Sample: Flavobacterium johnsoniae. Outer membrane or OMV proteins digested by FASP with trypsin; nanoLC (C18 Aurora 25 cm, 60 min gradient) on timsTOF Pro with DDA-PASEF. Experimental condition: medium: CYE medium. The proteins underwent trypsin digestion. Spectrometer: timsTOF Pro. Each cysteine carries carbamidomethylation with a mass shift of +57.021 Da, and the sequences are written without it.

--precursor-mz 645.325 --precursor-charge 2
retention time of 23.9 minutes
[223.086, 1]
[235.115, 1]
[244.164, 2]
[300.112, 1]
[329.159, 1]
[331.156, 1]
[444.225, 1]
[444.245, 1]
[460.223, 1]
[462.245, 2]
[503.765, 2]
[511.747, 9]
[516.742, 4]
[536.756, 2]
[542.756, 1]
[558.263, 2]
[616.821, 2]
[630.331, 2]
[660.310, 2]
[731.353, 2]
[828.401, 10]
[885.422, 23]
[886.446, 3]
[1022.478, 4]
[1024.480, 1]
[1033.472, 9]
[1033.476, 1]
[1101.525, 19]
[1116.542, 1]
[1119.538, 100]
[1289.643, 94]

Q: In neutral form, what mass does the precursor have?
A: It comes to 1288.635 Da, via (m/z − 1.00728) × 2.

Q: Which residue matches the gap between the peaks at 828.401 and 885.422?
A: The peaks are 57.021 apart, matching glycine (G) with residue mass 57.021.

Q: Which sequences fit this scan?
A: GIPHGPAPGAMER [almost certain]

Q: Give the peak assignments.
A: 462.245 [b5], 511.747 [y10^2], 558.263 [b12^2], 616.821 [y12^2], 630.331 [b7], 660.310 [y6], 731.353 [y7], 828.401 [y8], 885.422 [y9], 1022.478 [y10], 1101.525 [y11-H2O], 1119.538 [y11], 1289.643 [p]

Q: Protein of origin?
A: Homogentisate 1,2-dioxygenase (SAMN05444388_10987, A0A1M5S2T9), residues 333 to 345; it is shared, with other genes numbering 1.

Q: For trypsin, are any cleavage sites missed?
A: Zero.

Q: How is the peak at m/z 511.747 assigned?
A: The ion y10^2 accounts for m/z 511.747: the last 10 residues (HGPAPGAMER), charge 2+.